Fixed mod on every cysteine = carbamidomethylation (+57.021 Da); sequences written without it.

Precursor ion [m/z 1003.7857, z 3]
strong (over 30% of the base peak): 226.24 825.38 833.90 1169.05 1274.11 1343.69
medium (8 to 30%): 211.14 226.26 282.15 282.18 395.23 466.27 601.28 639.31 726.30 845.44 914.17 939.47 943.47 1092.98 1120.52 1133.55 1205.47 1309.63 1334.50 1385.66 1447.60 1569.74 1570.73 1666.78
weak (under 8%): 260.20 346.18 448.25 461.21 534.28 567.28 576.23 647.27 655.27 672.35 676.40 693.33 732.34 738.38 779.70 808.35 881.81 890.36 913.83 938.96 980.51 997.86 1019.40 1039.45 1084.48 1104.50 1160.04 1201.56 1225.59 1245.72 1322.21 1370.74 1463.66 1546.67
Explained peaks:
346.18  y3+
461.21  y4+
576.23  y5+
647.27  y6+
890.36  y8+
1019.40  y9+
1205.47  y11+
1334.50  y12+
1447.60  y13+
1546.67  y14+
1092.98  y20++
655.27  b7+
726.30  b8+
825.38  b9+
1463.66  b15+
1084.48  y20-NH3++
1169.05  y22-H2O++
808.35  b9-NH3+
639.31  int. PLNENA
Suggested sequence: ADNDPAAAVPLNENAVLEGEENEADN(+0.98)GNR [90%]
Modifications: deamidation on N26; Chemical formula: C121H189N37O53; Calculated mass: 3008.3231 Da; Mass error: +4.0 ppm; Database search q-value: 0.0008; From protein: Transmembrane protein (EBS7, Q9SZR6); Position in protein: 217-245; Species: Arabidopsis thaliana; Precursor neutral mass: 3008.335 Da

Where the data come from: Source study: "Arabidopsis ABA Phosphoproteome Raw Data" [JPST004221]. organism=Arabidopsis thaliana. The sample: strain: Col-0; genotype: wild type; material: root; treatment: abscisic acid (ABA); dose: 50 µM; time: 0 min; extract: phosphopeptide enrichment (HAMMOC). The protease used was trypsin. Acquired on Q Exactive with HCD.